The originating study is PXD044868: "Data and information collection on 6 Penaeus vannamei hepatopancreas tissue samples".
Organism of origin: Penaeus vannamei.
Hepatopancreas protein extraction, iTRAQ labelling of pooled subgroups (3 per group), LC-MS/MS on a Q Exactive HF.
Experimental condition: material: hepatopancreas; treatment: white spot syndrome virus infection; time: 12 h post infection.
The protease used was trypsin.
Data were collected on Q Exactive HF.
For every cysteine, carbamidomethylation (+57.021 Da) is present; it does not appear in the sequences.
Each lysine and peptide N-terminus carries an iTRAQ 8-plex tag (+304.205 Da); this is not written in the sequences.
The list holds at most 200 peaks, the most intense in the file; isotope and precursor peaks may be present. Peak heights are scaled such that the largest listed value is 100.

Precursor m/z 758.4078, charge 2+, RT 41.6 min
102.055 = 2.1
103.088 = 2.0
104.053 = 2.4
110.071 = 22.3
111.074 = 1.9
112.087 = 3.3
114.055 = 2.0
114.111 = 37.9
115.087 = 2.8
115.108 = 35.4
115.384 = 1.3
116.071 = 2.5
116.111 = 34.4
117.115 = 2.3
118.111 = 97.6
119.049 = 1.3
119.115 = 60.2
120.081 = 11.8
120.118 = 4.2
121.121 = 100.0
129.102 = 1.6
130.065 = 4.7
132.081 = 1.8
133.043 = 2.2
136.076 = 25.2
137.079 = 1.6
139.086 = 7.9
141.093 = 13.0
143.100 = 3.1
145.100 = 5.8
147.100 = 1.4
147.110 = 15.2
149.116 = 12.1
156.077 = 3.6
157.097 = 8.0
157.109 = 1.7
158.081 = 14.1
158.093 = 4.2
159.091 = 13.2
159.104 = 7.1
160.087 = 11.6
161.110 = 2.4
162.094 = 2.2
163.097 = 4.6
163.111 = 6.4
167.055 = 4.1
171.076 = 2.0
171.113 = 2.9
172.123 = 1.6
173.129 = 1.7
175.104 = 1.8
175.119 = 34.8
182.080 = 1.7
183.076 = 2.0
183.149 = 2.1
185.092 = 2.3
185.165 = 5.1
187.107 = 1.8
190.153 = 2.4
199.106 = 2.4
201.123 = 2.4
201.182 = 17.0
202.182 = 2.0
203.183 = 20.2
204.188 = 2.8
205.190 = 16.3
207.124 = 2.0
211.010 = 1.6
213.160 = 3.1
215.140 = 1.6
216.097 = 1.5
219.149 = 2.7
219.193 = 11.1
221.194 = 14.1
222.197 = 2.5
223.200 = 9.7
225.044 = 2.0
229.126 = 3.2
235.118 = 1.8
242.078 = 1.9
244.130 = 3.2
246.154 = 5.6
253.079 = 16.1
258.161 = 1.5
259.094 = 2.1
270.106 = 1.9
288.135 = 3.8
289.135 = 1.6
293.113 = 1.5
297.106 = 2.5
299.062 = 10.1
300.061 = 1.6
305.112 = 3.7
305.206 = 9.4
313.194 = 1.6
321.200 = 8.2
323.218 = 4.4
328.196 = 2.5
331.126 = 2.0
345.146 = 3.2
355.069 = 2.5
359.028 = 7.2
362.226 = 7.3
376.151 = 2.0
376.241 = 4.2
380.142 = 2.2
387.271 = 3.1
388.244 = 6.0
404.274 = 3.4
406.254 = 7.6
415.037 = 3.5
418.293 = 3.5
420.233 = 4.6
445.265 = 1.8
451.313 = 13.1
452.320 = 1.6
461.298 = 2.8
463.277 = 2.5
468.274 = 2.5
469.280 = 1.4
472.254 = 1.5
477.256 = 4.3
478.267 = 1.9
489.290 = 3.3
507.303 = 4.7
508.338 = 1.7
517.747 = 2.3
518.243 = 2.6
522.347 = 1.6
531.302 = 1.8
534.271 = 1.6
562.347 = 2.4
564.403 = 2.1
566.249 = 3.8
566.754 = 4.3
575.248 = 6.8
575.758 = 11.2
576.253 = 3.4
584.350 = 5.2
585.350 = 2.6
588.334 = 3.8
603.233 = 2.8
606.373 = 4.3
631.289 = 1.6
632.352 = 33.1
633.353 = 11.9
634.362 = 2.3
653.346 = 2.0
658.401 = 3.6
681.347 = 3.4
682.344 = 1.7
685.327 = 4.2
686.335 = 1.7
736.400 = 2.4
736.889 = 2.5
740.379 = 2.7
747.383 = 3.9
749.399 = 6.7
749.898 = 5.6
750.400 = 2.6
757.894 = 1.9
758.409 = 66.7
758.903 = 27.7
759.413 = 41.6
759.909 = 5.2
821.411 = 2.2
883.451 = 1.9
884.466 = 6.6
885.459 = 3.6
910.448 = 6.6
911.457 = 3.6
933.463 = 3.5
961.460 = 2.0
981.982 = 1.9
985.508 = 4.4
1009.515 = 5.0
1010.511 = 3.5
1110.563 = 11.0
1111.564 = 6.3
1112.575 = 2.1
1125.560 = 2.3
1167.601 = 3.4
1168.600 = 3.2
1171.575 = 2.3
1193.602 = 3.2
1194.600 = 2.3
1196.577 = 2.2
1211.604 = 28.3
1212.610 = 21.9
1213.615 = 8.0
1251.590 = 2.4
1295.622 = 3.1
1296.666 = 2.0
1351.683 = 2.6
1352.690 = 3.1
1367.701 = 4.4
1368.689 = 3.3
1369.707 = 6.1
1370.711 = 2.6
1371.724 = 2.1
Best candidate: TTVYDTWVAR
Confidence: 99%
Close rivals: none
Calculated mass: 1514.8036 Da
Matched intensity: 46%
Bond coverage: 9 of 9
Protein: glutamate carboxypeptidase II (C7M84_003149, A0A423TNU3)
Location: 499-508
Species: Penaeus vannamei
Observed mass: 1514.801 Da
Ion assignments:
mz,ion
121.12,reporter ion
118.11,reporter ion
758.41,prec++
119.12,reporter ion
114.11,reporter ion
115.11,reporter ion
175.12,y1
116.11,reporter ion
632.35,y5
136.08,Imm-Y
159.09,Imm-W
633.35,y5 13C
1110.56,y9
406.25,b1
749.40,prec-H2O++
884.47,b5
910.45,y7
1111.56,y9 13C
749.90,prec-H2O++ 13C
246.15,y2
1009.52,y8
507.30,b2
985.51,b6
606.37,b3
120.12,reporter ion
158.09,y1-NH3
747.38,y6
911.46,y7 13C
1010.51,y8 13C
112.09,Imm-R-NH3
489.29,b2-H2O
229.13,y2-NH3
750.40,prec-H2O++ 13C2
328.20,y3-NH3
634.36,y5 13C2
117.12,reporter ion
1171.58,b7
1112.58,y9 13C2
531.30,y4
157.11,y1-H2O
137.08,Imm-Y 13C